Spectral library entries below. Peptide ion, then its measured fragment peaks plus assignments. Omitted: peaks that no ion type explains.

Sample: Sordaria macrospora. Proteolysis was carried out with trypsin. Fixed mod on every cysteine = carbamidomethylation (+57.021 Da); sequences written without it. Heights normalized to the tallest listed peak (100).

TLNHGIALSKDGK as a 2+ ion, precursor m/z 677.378
110.070=28 (immonium H)
129.102=48 (y(1)-H2O)
187.144=50 (a(2))
204.134=55 (y(2))
215.138=35 (b(2))
224.115=8 (int NH-CO)
252.110=18 (int NH)
319.159=36 (y(3))
438.247=20 (a(4))
447.258=10 (y(4))
466.245=19 (b(4))
504.288=8 (y(10)-H2O++)
513.293=32 (y(10)++)
523.264=18 (b(5))
534.289=26 (y(5))
570.312=54 (y(11)++)
604.330=6 (b(12)++)
626.856=6 (y(12)++)
636.343=17 (b(6))
647.374=17 (y(6))
668.382=31 (parent-H2O++)
668.866=31 (parent-NH3++)
707.383=26 (b(7))
718.411=49 (y(7))
820.469=12 (b(8))
831.498=16 (y(8))
888.516=100 (y(9))
907.504=6 (b(9))
1025.583=26 (y(10))
1132.604=7 (b(11)-H2O)
1139.613=10 (y(11))
1150.620=22 (b(11))
Confidence: 0.99

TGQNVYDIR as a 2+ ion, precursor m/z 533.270
84.045=8 (immonium Q-NH3)
101.071=29 (immonium Q)
131.082=7 (a(2))
136.076=3 (immonium Y)
159.076=17 (b(2))
175.119=13 (y(1))
186.087=8 (int GQ)
186.122=3 (int NV-CO)
214.118=3 (int NV)
243.109=4 (int QN)
287.135=7 (b(3))
288.202=100 (y(2))
300.129=3 (int GQN)
384.151=8 (b(4)-NH3)
401.178=6 (b(4))
403.230=13 (y(3))
445.228=4 (y(7)-H2O++)
483.218=3 (b(5)-NH3)
500.249=4 (b(5))
566.293=45 (y(4))
665.360=21 (y(5))
762.383=5 (y(6)-NH3)
779.400=46 (y(6))
890.440=5 (y(7)-NH3)
907.461=5 (y(7))
964.487=6 (y(8))
Confidence: 0.99

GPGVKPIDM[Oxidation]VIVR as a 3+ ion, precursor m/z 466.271
127.086=73 (a(2))
155.081=32 (b(2))
175.119=25 (y(1))
212.103=11 (b(3))
257.161=7 (y(2)-NH3)
274.187=22 (y(2))
283.175=18 (a(4))
285.191=10 (int GVK)
311.172=7 (b(4))
387.271=58 (y(3))
447.263=10 (y(12)+++)
454.264=6 (int KPID)
486.339=39 (y(4))
511.821=11 (y(9)-CH4SO++)
543.821=16 (y(9)++)
569.379=17 (y(5)-CH4SO)
589.867=9 (y(11)-CH4SO++)
621.866=13 (y(11)++)
633.375=13 (y(5))
649.398=6 (b(7))
684.405=18 (y(6)-CH4SO)
748.403=13 (y(6))
764.427=19 (b(8))
861.485=5 (y(7))
894.541=64 (y(8)-CH4SO)
958.538=100 (y(8))
1068.619=5 (y(9)-H2O)
1275.776=21 (y(12)-CH4SO)
Confidence: 0.99

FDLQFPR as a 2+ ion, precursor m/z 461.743
70.065=5 (immonium P)
86.097=37 (immonium L/I)
101.071=2 (immonium Q)
120.081=100 (immonium F)
158.093=1 (y(1)-NH3)
175.119=11 (y(1))
201.123=5 (int DL-CO)
229.118=3 (int DL)
235.108=24 (a(2))
242.149=6 (int LQ)
255.146=10 (y(2)-NH3)
263.102=29 (b(2))
272.172=18 (y(2))
357.177=2 (int DLQ)
376.186=3 (b(3))
402.215=5 (y(3)-NH3)
419.240=31 (y(3))
529.290=5 (y(4)-H2O)
530.273=8 (y(4)-NH3)
547.299=30 (y(4))
643.362=1 (y(5)-NH3)
660.382=39 (y(5))
758.381=1 (y(6)-NH3)
775.410=21 (y(6))
Confidence: 0.99

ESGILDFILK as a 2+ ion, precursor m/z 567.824
84.045=4 (immonium E-H2O)
84.081=4 (immonium K-NH3)
86.097=99 (immonium L/I)
102.055=13 (a(1))
120.081=9 (immonium F)
129.102=9 (y(1)-H2O)
130.086=5 (y(1)-NH3)
143.118=43 (int GI-CO)
147.113=24 (y(1))
171.112=3 (int GI)
189.087=12 (a(2))
199.072=14 (b(2)-H2O)
217.081=8 (b(2))
242.186=3 (y(2)-H2O)
256.093=3 (b(3)-H2O)
260.196=30 (y(2))
263.103=11 (int DF)
274.102=11 (b(3))
369.176=19 (b(4)-H2O)
373.279=12 (y(3))
376.187=47 (int LDF)
489.271=21 (int ILDF)
520.348=29 (y(4))
635.374=49 (y(5))
748.459=100 (y(6))
Confidence: 0.99

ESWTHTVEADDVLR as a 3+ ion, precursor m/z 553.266
159.092=46 (immonium W)
175.119=28 (y(1))
189.087=10 (a(2))
199.072=14 (b(2)-H2O)
217.081=5 (b(2))
239.114=30 (int TH)
271.177=8 (y(2)-NH3)
288.202=34 (y(2))
340.160=7 (int THT)
385.148=6 (b(3)-H2O)
387.271=53 (y(3))
502.298=76 (y(4))
617.325=84 (y(5))
623.255=19 (b(5)-H2O)
688.363=100 (y(6))
724.304=45 (b(6)-H2O)
799.398=27 (y(7)-H2O)
817.405=71 (y(7))
823.372=21 (b(7)-H2O)
916.475=21 (y(8))
952.421=38 (b(8)-H2O)
999.504=10 (y(9)-H2O)
1017.524=34 (y(9))
1136.565=12 (y(10)-H2O)
Confidence: 0.99